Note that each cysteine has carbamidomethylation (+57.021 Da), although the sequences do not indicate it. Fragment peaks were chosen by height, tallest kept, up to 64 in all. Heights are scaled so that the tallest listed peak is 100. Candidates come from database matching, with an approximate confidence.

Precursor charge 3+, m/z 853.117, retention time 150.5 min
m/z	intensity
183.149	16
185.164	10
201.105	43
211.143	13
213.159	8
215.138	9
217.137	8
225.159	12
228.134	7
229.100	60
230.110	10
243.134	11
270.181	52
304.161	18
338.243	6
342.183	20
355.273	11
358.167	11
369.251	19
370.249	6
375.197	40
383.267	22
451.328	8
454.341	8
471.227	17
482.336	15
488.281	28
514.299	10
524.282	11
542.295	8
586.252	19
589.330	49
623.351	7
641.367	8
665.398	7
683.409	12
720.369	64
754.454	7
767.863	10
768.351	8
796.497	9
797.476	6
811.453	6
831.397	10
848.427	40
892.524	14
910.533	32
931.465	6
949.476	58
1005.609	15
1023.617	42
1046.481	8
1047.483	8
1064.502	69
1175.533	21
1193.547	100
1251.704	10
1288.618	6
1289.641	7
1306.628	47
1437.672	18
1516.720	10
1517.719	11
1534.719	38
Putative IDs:
* IGVLVGSGIGGLPMIEDTQMTLAER | very strong, 99%
Formula: C110H189N29O36S2 | Monoisotopic mass: 2556.3291 Da | Backbone bonds with an ion: 18 of 24 | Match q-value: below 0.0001
Peak labels:
183.149	16	int. LP-CO
185.164	10	int. VL-CO
201.105	43	int. PM-CO
211.143	13	int. LP
213.159	8	int. VL
215.138	9	int. TL
217.137	8	?
225.159	12	?
228.134	7	int. GIG
229.100	60	int. PM
230.110	10	?
243.134	11	int. IE
270.181	52	b3
304.161	18	y2
338.243	6	?
342.183	20	int. LPM
355.273	11	a4
358.167	11	y3-NH3
369.251	19	int. GVLV
370.249	6	?
375.197	40	y3
383.267	22	b4
451.328	8	?
454.341	8	a5
471.227	17	int. PMIE
482.336	15	b5
488.281	28	y4
514.299	10	?
524.282	11	?
542.295	8	?
586.252	19	int. PMIED
589.330	49	y5
623.351	7	?
641.367	8	?
665.398	7	b8-H2O
683.409	12	b8
720.369	64	y6
754.454	7	?
767.863	10	y13 2+
768.351	8	?
796.497	9	b9
797.476	6	?
811.453	6	?
831.397	10	y7-NH3
848.427	40	y7
892.524	14	b11-H2O
910.533	32	b11
931.465	6	y8-H2O
949.476	58	y8
1005.609	15	b12-H2O
1023.617	42	b12
1046.481	8	?
1047.483	8	y9-NH3
1064.502	69	y9
1175.533	21	y10-H2O
1193.547	100	y10
1251.704	10	b14
1288.618	6	y11-H2O
1289.641	7	?
1306.628	47	y11
1437.672	18	y12
1516.720	10	y13-H2O
1517.719	11	y13-H2O 13C
1534.719	38	y13

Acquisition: This one is from Cupriavidus metallidurans CH34. The sample: medium: Tris-buffered mineral salt medium with sodium gluconate. Proteins were digested with trypsin. Instrument: Orbitrap Exploris 480, HCD.